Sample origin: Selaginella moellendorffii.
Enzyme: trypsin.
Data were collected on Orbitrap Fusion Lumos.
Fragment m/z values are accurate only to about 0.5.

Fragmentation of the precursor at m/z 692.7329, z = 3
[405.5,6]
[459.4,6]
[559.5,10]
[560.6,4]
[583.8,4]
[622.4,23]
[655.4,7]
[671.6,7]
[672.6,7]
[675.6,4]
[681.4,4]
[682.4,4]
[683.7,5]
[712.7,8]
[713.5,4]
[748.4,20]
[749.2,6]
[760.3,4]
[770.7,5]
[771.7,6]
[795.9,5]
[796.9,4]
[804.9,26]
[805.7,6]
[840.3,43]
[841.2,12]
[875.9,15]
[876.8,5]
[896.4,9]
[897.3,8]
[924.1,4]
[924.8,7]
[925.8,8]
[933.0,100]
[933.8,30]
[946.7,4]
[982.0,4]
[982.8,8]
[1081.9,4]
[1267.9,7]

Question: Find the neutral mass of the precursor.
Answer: By the relation M = (m/z − 1.00728) × 3, M is 2075.177 Da.

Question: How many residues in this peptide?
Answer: 19 amino acid residues.

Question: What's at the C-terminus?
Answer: R = arginine.

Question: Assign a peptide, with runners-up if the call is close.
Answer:
#1 LVNAALAEELKDIHALSIR 99%

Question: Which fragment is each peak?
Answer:
405.5  y7^2
559.5  y5
560.6  y5 iso1
583.8  y10^2
622.4  y17^3
655.4  y18^3
712.7  y12^2
748.4  y13^2
804.9  y14^2
840.3  y15^2
875.9  y16^2
924.8  y8
933.0  y17^2
1267.9  b12

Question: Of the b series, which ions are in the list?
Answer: b12.

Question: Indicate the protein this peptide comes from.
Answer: Bola-like protein (SELMODRAFT_143426, D8R3T0), residues 54 to 72.

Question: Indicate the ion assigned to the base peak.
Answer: m/z 933.0 = y17^2; the last 17 residues (NAALAEELKDIHALSIR), charge 2+.

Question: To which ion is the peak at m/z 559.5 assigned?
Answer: m/z 559.5 represents y5, namely the last 5 residues (ALSIR), charge 1+.